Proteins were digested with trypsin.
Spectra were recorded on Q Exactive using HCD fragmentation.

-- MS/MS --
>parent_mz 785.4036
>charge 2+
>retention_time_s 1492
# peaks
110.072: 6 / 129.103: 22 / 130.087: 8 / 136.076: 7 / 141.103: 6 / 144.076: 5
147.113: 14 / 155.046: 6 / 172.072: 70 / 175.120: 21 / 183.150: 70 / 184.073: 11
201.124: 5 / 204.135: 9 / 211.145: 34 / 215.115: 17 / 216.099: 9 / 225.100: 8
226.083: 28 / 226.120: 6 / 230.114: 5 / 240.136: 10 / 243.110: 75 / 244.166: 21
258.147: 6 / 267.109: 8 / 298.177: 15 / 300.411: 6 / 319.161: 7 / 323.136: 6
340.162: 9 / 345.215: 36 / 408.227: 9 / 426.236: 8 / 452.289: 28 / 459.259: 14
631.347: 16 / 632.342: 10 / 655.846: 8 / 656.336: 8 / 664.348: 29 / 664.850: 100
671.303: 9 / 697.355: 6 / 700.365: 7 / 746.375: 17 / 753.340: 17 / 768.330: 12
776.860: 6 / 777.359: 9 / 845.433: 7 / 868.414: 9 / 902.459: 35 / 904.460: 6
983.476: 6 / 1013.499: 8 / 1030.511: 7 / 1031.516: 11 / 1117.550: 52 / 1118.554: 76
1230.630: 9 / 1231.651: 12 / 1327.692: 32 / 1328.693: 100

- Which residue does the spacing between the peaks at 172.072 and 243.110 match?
  The gap amounts to 71.038; the matching residue is alanine (A) at residue mass 71.037.

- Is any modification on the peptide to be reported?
  None to report.

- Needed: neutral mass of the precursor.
  1568.793 Da, the result of (m/z minus 1.00728) times 2.

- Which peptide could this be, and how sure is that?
  NGAPISQGVDTANPTK (prob. 99%)

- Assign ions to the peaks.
  129.103 y1-H2O | 130.087 y1-NH3 | 144.076 a2 | 147.113 y1 | 155.046 b2-NH3 | 172.072 b2 | 183.150 int PI-CO | 201.124 int IS | 211.145 int PI | 215.115 a3 | 216.099 int SQ | 225.100 b3-H2O | 226.083 b3-NH3 | 226.120 int GAP | 243.110 b3 | 298.177 int PIS | 323.136 b4-NH3 | 340.162 b4 | 345.215 y3 | 426.236 int PISQ | 459.259 y4 | 631.347 y6 | 664.348 y13 2+ | 746.375 y7 | 845.433 y8 | 902.459 y9 | 1013.499 y10-NH3 | 1030.511 y10 | 1117.550 y11 | 1230.630 y12 | 1327.692 y13

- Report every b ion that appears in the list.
  b2, b3 and b4.

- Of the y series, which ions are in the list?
  y1, y3, y4, y6, y7, y8, y9, y10, y11, y12 and y13.

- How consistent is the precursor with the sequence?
  Error +8.4 ppm vs. calculated m/z 785.3970.

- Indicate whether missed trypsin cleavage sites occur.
  Count: 0.